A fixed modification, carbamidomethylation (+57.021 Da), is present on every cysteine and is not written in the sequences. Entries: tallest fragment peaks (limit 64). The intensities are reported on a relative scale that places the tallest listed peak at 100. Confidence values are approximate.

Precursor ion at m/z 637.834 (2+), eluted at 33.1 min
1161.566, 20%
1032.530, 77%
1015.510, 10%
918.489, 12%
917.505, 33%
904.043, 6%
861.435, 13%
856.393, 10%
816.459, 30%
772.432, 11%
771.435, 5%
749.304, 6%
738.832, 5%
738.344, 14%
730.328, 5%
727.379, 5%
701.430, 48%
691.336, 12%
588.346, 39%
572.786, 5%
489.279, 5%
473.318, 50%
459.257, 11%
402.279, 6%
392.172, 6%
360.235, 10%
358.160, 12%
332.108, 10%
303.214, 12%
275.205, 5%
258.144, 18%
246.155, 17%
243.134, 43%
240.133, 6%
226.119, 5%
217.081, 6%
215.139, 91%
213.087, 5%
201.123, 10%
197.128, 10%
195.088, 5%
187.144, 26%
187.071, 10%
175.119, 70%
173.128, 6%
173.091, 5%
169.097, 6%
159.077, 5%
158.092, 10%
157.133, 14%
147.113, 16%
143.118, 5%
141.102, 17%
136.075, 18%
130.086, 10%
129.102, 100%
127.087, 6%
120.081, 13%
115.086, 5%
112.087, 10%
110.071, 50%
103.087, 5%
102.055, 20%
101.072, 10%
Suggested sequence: LEDTDLDAVKR (confidence 0.99)
Bond coverage: 10 of 10; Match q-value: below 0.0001; Protein's organism: Dreissena polymorpha; Precursor neutral mass: 1273.653 Da; Order not fixed by the main ion series: none
Fragment annotation: y1 = 175.12, y2 = 303.21, y3 = 402.28, y4 = 473.32, y5 = 588.35, y6 = 701.43, y7 = 816.46, y8 = 917.51, y8^2+ = 459.26, y9 = 1032.53, y10 = 1161.57, b2 = 243.13, b3 = 358.16, y1-NH3 = 158.09, y9-NH3 = 1015.51, a2 = 215.14, int. DA-CO = 159.08, int. DA = 187.07, int. DT = 217.08, int. DTD = 332.11, E immonium = 102.06, R-NH3 immonium = 112.09

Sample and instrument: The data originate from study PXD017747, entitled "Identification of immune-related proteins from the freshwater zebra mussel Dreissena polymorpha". The sample was sourced from Dreissena polymorpha. For digestion, trypsin was used. Data were collected on Q Exactive HF.